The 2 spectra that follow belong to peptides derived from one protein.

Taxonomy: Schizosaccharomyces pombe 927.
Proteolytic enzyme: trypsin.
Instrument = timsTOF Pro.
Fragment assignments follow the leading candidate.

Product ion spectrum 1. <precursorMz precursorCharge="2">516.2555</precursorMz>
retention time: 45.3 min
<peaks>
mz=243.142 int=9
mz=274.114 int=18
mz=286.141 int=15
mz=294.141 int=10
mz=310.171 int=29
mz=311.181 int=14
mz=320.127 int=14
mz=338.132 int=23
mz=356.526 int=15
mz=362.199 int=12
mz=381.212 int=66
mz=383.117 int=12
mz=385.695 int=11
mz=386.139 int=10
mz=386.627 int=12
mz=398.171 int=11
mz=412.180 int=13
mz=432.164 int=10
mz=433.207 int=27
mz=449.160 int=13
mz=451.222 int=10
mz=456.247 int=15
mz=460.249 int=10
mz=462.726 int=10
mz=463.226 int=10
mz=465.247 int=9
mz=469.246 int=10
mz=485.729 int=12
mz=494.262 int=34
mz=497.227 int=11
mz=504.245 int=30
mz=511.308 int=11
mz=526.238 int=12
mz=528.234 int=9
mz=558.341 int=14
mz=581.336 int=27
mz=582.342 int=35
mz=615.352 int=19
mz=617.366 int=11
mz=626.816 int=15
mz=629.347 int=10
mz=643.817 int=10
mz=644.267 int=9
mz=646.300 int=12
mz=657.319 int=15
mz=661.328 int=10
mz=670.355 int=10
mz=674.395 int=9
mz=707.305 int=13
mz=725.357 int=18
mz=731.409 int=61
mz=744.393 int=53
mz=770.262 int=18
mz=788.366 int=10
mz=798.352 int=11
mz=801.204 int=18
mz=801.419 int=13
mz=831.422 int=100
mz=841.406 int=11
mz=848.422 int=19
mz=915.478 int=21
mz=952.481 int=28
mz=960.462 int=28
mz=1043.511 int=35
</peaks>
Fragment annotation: y2 at 310.171, internal SYS at 338.132, y3 at 381.212, y5 at 581.336, y6 at 744.393, y7 at 831.422, y8 at 960.462
Shortlist: {"AESYSLAYK": 0.99}

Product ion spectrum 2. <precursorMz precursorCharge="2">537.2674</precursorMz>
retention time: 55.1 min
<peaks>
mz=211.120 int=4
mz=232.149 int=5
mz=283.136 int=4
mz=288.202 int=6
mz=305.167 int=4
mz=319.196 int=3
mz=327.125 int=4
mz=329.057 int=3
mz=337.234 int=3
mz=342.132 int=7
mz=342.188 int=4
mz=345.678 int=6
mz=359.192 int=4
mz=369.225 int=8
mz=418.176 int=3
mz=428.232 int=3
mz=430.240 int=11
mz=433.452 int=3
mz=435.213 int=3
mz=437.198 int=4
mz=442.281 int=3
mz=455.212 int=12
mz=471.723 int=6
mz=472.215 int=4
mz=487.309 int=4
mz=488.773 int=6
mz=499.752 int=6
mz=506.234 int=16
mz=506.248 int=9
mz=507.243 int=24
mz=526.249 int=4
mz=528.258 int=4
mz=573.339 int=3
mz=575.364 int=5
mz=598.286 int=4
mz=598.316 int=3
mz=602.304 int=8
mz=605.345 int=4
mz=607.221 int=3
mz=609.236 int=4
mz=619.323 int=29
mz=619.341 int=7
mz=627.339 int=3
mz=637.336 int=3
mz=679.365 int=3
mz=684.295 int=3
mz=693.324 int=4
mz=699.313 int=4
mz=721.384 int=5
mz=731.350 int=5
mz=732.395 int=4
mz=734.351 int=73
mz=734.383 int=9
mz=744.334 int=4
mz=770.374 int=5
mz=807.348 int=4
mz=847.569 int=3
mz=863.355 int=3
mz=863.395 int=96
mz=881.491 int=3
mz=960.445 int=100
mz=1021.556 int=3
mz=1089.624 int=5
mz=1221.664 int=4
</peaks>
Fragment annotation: internal PED at 342.132, y3-NH3 at 418.176, b4-H2O at 437.198, b4 at 455.212, y8-H2O++ at 471.723, y8-NH3++ at 472.215, y4 at 506.234, internal PEDIA at 526.249, p-H2O++ at 528.258, y5-NH3 at 602.304, y5 at 619.323, y6 at 734.351, b7 at 770.374, y7 at 863.395, y8 at 960.445
Shortlist: {"LPEDIAMER": 0.99}

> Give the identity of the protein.
Small ribosomal subunit protein uS5m (mrp5, Q10234).

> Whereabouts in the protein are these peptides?
AESYSLAYK (267-275), LPEDIAMER (364-372).

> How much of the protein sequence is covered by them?
Coverage by residue: 18 of 387 (5%).